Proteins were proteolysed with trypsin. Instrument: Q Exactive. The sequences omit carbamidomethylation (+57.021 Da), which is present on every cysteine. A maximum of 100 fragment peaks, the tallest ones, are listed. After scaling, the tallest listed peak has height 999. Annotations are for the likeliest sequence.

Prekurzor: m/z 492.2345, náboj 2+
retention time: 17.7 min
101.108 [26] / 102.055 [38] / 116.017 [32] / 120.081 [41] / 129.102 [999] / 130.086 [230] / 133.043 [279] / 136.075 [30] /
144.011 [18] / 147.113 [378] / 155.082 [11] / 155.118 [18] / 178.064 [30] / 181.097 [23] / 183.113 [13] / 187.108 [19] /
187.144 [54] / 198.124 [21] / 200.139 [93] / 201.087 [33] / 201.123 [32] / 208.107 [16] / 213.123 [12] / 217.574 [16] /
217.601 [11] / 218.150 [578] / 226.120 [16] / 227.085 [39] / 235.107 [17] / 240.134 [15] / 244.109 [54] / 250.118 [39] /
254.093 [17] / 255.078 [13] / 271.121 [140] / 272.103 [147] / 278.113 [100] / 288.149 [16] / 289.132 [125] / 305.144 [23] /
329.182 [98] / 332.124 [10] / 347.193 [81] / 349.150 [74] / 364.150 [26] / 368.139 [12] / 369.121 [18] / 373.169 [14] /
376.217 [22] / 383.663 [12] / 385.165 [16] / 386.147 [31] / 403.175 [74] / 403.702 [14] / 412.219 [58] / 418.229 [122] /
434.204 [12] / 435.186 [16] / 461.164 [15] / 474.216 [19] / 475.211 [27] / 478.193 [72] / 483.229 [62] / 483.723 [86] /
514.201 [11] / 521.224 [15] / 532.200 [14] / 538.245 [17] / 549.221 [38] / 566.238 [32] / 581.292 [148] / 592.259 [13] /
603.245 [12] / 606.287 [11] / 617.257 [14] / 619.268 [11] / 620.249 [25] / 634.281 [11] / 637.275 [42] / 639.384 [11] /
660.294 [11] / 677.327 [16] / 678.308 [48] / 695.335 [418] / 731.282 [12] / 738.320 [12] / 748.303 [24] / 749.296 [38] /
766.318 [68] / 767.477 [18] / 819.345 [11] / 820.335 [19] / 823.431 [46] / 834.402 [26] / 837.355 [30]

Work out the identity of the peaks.
147.113 y1 +K, 218.150 y2 +A, 347.193 y3 +E, 418.229 y4 +A, 581.292 y5 +Y, 695.335 y6 +N, 823.431 y7 +K, 412.219 y7^2+, 289.132 b2 +CK, 403.175 b3 +N, 566.238 b4 +Y, 637.275 b5 +A, 766.318 b6 +E, 383.663 b6^2+, 837.355 b7 +A, 129.102 y1-H2O, 130.086 y1-NH3, 200.139 y2-H2O, 201.123 y2-NH3, 329.182 y3-H2O, 677.327 y6-H2O, 678.308 y6-NH3, 403.702 y7-NH3^2+, 271.121 b2-H2O, 272.103 b2-NH3, 385.165 b3-H2O, 386.147 b3-NH3, 619.268 b5-H2O, 620.249 b5-NH3, 748.303 b6-H2O, 749.296 b6-NH3, 819.345 b7-H2O, 820.335 b7-NH3, 133.043 a1, 538.245 a4, 738.320 a6, 483.229 parent-H2O^2+, 483.723 parent-NH3^2+, 201.087 int(AE), 235.107 int(YA), 250.118 int(NY-CO), 278.113 int(NY), 349.150 int(NYA), 364.150 int(YAE), 435.186 int(YAEA), 478.193 int(NYAE), 101.108 immonium K, 102.055 immonium E, 136.075 immonium Y

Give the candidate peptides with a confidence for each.
CKNYAEAK
How sure: confident
Alternatives: n/a

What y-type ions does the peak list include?
y1, y2, y3, y4, y5, y6 and y7.

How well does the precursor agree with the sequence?
Theoretical m/z 492.2344; mass error +0.2 ppm.

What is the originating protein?
Albumin (ALB, P02768), residues 340 to 347.

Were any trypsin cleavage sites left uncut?
1, located after K2.